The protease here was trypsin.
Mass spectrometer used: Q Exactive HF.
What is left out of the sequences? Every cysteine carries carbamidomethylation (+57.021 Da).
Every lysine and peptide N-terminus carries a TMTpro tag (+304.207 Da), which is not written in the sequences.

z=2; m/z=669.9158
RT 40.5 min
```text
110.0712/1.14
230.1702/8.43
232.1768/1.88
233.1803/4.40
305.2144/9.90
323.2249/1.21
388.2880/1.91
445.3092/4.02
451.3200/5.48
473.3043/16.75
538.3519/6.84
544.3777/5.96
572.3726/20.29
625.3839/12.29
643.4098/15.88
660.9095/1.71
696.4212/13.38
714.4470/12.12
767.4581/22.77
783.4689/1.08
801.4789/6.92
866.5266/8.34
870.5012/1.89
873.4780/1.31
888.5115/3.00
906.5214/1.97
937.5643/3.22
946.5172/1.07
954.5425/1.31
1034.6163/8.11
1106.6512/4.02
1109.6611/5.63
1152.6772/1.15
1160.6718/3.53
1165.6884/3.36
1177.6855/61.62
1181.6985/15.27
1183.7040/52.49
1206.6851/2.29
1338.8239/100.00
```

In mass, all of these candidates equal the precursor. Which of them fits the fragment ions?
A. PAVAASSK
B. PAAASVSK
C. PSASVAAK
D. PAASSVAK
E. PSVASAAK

The peptide is PAVAASSK (A).

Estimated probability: 99%
Matched peaks:
mz,ion
1338.8239,precursor
767.4581,y5
572.3726,b3
473.3043,b2
643.4098,b4
696.4212,y4
625.3839,y3
714.4470,b5
305.2144,tag ion
866.5266,y6
801.4789,b6
538.3519,y2
544.3777,a3
451.3200,y1
445.3092,a2
937.5643,y7
888.5115,b7
870.5012,b7-H2O
660.9095,precursor-H2O++
783.4689,b6-H2O